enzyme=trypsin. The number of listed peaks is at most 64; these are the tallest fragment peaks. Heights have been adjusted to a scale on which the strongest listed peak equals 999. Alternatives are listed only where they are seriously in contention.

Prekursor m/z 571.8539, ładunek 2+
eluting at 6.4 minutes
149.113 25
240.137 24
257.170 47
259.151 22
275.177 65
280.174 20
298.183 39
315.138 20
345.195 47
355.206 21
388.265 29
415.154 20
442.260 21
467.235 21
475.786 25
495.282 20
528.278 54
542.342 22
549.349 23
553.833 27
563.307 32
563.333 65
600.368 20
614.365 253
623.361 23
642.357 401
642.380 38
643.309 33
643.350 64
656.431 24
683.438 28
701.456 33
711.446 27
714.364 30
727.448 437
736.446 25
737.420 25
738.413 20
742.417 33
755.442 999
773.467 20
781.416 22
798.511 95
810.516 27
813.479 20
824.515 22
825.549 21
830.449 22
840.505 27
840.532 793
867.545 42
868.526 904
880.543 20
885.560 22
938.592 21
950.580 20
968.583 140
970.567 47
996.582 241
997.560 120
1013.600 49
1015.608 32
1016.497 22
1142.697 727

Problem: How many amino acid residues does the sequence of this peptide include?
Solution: Its length is 10 residues.

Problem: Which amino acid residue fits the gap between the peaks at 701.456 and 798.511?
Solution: The gap equals 97.055 and corresponds to proline (P), which has a residue mass of 97.053.

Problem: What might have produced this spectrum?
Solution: STRPSLLIQK
Chance of being right: 99%
Runners-up: none

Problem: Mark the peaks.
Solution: 563.333 [prec-17^2+], 614.365 [a6], 642.357 [b6], 701.456 [y6], 727.448 [a7], 738.413 [b7-17], 755.442 [b7], 798.511 [y7], 840.532 [a8], 868.526 [b8], 996.582 [b9], 1142.697 [prec]

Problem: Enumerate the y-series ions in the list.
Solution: y6 and y7.